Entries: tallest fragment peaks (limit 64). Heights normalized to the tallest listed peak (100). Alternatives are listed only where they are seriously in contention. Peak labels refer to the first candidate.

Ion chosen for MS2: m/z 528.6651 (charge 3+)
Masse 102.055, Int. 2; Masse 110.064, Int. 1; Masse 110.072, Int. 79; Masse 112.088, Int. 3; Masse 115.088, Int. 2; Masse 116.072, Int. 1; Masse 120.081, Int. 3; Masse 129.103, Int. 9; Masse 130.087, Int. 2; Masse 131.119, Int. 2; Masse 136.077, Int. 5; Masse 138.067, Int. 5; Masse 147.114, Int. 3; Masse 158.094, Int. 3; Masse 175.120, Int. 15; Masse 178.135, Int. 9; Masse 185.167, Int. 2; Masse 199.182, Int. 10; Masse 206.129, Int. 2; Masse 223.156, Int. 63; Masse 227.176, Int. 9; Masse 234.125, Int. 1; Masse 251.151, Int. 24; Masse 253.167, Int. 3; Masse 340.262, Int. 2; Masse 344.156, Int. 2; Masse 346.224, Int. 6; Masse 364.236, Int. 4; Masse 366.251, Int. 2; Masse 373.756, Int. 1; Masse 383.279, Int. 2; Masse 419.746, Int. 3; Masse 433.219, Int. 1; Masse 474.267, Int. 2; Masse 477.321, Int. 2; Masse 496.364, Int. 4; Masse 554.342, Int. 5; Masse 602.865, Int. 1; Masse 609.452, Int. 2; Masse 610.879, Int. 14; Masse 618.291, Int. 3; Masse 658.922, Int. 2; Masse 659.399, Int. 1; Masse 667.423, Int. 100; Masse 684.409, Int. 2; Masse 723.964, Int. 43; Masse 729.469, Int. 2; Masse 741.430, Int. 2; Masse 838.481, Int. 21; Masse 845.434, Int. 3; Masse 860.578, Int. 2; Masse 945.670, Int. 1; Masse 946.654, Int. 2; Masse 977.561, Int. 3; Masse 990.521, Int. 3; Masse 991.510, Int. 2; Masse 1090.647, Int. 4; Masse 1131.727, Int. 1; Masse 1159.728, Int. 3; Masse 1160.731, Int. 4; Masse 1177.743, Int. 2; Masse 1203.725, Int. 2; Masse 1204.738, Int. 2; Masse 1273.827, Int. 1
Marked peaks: {"y1": 175.12, "y4": 474.27, "y6": 684.41, "y7": 741.43, "y8": 838.48, "y8^2": 419.75, "y10^2": 554.34, "y11^2": 610.88, "y12^2": 667.42, "y13^2": 723.96, "b2": 251.15, "b3": 364.24, "b4": 477.32, "b6^2": 373.76, "y1-17": 158.09, "y3-17": 344.16, "y9-17": 977.56, "y10-17": 1090.65, "y11-17": 1203.73, "b3-18": 346.22, "a2": 223.16, "II-28 internal": 199.18, "II internal": 227.18, "III internal": 340.26, "ILR internal": 383.28, "IILR internal": 496.36, "imm. E": 102.06, "imm. H": 110.07, "imm. R-17": 112.09, "y11-17 iso1": 1204.74}
Candidates:
1) HIIILRPGPLLGER [confident]
Mods: none
Calculated monoisotopic mass: 1582.9671 Da
Error: +4.0 ppm
Explained intensity: 82%
Bond coverage: 9 of 13
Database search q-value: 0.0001
Source protein: Protein FMP52, mitochondrial (FMP52, P40008)
Measured neutral mass: 1582.973 Da
Residues whose order the peaks leave open: L5-R6, P9-L10, L11-E13

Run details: Species of origin: Saccharomyces cerevisiae. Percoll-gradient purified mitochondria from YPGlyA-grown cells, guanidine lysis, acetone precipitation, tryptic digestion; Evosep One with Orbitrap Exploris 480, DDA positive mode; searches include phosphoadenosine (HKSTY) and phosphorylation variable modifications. Experimental condition: material: mitochondria; genotype: wild type; method: Orbitrap Exploris 480, DDA positive mode. The enzyme used for digestion was trypsin. The method of fragmentation was HCD.